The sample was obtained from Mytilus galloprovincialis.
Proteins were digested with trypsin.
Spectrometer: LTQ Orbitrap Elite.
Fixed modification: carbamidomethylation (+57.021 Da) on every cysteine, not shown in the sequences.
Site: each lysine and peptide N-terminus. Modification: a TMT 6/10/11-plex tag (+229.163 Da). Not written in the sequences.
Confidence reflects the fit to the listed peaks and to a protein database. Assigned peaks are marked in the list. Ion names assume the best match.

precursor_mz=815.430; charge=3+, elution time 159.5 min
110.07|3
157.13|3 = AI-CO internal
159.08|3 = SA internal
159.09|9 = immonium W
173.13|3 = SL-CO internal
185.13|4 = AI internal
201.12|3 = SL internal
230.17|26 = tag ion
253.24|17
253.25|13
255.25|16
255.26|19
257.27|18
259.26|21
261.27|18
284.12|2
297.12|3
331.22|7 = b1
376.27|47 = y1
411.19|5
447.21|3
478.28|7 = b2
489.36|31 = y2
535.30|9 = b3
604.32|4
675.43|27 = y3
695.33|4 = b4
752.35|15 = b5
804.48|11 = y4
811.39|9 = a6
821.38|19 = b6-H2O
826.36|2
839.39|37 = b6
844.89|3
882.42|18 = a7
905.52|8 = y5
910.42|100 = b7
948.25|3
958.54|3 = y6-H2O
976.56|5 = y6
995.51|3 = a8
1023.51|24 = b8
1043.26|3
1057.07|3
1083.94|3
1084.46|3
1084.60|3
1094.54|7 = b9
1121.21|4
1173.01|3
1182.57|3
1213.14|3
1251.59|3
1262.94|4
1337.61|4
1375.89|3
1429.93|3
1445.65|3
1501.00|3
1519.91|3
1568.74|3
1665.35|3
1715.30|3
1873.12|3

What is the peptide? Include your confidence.
TFGCGSAIASSSLATEWIK
Chance of being right: 99%
Alternatives: -

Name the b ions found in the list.
b1, b2, b3, b4, b5, b6, b7, b8 and b9.

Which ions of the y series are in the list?
y1, y2, y3, y4, y5 and y6.

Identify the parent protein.
Iron-sulfur cluster assembly enzyme ISCU (MGAL_10B042676, A0A8B6FDW2), residues 88 to 106.